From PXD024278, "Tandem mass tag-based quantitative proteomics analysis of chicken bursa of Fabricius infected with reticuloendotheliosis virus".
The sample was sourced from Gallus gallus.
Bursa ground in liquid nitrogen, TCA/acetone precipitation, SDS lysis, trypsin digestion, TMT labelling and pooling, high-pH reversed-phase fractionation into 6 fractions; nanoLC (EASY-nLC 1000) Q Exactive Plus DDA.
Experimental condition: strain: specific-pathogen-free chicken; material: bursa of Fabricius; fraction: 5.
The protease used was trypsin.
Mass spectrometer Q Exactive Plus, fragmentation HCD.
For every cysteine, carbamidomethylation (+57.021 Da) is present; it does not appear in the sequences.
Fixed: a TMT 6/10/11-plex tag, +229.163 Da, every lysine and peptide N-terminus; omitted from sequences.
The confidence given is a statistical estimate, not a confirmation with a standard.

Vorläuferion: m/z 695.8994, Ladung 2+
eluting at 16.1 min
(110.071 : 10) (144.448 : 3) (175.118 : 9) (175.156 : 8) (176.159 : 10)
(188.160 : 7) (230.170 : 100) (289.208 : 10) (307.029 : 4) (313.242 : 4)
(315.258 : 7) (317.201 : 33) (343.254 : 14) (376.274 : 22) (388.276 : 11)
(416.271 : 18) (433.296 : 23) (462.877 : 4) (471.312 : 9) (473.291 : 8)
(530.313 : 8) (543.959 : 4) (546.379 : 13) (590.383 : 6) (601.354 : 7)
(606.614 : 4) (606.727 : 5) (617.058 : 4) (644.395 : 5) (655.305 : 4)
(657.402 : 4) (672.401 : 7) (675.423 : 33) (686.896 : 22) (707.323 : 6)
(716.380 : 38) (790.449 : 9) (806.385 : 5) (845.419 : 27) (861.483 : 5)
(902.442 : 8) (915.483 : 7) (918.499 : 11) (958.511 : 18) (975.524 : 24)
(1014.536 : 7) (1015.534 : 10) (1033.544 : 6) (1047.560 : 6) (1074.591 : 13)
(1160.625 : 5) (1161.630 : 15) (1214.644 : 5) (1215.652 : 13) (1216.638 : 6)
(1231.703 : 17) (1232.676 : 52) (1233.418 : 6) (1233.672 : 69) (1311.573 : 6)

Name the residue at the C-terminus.
Lysine, i.e. K.

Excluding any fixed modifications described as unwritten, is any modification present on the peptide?
Modifications to report: none.

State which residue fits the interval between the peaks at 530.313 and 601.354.
The two peaks differ by 71.041; this matches alanine (A), residue mass 71.037.

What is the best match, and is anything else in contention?
SVGGADEIGK (almost certain)

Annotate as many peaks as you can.
230.17 cleaved tag, 289.21 a1, 317.20 b1, 376.27 y1, 388.28 a2, 416.27 b2, 433.30 y2, 473.29 b3, 530.31 b4, 546.38 y3, 601.35 b5, 657.40 y4-H2O, 675.42 y4, 686.90 p-H2O++, 716.38 b6, 790.45 y5, 845.42 b7, 861.48 y6, 918.50 y7, 958.51 b8, 975.52 y8, 1015.53 b9, 1074.59 y9

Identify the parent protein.
DAZ-associated protein 1 (DAZAP1, Q5ZM92), residues 3 to 12.

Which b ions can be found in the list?
b1, b2, b3, b4, b5, b6, b7, b8 and b9.